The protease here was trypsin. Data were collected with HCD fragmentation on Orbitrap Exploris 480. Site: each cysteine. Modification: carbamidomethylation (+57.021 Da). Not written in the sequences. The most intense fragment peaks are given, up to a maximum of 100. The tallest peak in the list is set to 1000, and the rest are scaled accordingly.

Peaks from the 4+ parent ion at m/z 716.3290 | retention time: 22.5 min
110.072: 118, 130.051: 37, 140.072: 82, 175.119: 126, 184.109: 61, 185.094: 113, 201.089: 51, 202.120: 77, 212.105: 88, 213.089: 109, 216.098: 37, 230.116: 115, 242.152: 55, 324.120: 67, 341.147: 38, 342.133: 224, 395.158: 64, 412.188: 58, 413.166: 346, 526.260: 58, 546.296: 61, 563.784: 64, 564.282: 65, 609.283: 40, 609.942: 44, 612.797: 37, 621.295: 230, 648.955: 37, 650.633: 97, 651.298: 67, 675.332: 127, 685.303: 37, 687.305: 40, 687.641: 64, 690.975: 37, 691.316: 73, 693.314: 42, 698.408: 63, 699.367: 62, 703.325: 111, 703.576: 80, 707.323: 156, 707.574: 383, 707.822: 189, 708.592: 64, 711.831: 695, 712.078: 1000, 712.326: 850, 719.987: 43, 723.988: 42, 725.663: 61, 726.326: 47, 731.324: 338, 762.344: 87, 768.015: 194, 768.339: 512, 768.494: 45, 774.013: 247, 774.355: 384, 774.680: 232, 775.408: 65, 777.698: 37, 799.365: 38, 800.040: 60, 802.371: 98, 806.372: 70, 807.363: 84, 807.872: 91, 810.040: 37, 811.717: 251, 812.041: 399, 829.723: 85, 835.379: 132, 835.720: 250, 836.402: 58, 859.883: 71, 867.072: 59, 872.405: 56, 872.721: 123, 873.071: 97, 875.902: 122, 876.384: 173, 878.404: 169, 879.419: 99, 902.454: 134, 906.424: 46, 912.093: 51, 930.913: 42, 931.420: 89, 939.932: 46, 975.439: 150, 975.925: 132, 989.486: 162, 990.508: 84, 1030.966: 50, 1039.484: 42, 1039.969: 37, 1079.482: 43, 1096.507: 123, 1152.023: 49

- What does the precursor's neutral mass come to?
  2861.287 Da, which is the difference m/z − 1.00728 multiplied by 4.

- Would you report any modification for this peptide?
  No modification to report.

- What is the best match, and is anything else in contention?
  QTEALQNQAQHQEDDHSQVEELER
Estimated probability: 0.99

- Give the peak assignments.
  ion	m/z
y1	175.12
y4	546.30
y5	675.33
y7	902.45
y8	989.49
y9++	563.78
y10++	621.30
y13++	807.36
y14++	875.90
y15++	939.93
y16++	975.44
y16+++	650.63
y17++	1039.48
y17+++	693.31
y18++	1096.51
y18+++	731.32
y19+++	774.01
y20+++	811.72
y21+++	835.38
y22+++	878.40
y23+++	912.09
b2	230.12
y15-H2O++	930.91
y15-NH3++	931.42
y17-NH3++	1030.97
y19-NH3++	1152.02
b2-H2O	212.11
b2-NH3	213.09
b3-H2O	341.15
b3-NH3	342.13
b4-H2O	412.19
b4-NH3	413.17
b5-NH3	526.26
b7-NH3	768.34
b14-H2O++	802.37
b15-H2O++	859.88
a2	202.12
precursor-H2O++++	711.83
precursor-NH3++++	712.08
int EA	201.09
int SQ	216.10
int LQ	242.15
immonium H	110.07
y9++ iso1	564.28
precursor-NH3++++ iso1	712.33
y13++ iso1	807.87
y21+++ iso1	835.72

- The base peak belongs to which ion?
  m/z 712.078 represents precursor-NH3++++, namely the whole peptide after loss of ammonia.

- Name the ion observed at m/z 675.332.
  The signal at m/z 675.332 is annotated y5: the last 5 residues (EELER), charge 1+.